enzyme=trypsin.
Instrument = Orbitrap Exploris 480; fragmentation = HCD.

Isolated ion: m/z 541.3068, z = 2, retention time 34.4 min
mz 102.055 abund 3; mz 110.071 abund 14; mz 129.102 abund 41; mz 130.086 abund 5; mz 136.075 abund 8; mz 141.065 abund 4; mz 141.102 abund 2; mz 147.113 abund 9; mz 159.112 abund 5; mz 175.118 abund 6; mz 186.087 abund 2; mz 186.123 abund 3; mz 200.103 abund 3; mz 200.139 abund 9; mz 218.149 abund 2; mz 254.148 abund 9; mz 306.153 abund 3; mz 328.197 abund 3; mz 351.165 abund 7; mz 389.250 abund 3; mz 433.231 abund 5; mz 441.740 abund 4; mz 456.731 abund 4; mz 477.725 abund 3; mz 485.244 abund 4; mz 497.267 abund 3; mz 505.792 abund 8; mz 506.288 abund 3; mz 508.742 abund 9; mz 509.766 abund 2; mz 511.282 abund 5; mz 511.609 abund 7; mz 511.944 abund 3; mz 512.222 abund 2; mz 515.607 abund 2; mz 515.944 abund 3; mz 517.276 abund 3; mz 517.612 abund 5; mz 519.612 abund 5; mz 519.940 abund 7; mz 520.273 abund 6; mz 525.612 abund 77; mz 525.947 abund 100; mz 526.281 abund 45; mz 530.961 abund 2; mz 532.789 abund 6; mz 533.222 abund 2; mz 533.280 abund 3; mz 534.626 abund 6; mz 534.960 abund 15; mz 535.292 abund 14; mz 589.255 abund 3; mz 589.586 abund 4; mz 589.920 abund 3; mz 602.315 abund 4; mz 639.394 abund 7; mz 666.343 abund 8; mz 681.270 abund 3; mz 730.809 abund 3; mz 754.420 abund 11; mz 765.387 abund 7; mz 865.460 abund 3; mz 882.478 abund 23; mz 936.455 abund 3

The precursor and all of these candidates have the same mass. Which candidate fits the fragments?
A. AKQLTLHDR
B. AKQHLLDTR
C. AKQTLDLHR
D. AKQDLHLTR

Choice D (AKQDLHLTR).

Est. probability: 0.99
Peak labels: 110.071 -> imm. H, 175.118 -> y(1), 200.139 -> b(2), 328.197 -> b(3), 389.250 -> y(3), 433.231 -> y(7)-NH3++, 441.740 -> y(7)++, 505.792 -> y(8)++, 532.789 -> p-NH3++, 639.394 -> y(5), 754.420 -> y(6), 865.460 -> y(7)-NH3, 882.478 -> y(7)